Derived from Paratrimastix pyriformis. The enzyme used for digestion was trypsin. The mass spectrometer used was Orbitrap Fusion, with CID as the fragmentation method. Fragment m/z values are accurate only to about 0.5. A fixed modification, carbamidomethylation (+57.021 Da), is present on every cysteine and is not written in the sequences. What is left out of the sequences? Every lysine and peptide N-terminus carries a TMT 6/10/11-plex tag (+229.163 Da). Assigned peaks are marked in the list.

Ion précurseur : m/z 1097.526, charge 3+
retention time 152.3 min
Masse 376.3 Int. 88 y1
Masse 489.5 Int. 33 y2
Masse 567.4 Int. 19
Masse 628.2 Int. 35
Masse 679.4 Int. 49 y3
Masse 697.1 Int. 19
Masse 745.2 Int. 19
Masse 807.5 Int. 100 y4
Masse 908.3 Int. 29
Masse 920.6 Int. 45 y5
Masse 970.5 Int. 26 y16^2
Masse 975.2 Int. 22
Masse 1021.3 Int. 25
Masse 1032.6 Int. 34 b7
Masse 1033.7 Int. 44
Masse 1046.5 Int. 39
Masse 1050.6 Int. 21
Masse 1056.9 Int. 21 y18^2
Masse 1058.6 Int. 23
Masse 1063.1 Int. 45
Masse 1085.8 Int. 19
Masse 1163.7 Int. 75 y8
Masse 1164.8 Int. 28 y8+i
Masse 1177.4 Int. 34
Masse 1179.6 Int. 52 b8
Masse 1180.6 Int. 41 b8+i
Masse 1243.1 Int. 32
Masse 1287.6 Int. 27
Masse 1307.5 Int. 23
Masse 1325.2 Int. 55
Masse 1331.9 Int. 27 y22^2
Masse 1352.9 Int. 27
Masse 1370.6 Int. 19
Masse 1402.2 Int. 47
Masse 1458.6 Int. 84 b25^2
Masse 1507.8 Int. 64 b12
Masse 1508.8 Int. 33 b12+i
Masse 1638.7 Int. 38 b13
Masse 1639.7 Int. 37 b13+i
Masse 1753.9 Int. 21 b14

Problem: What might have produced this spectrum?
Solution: DIGICDEFGDGVMDGSTEGGEIQW[Trp->Kynurenin]LK 90%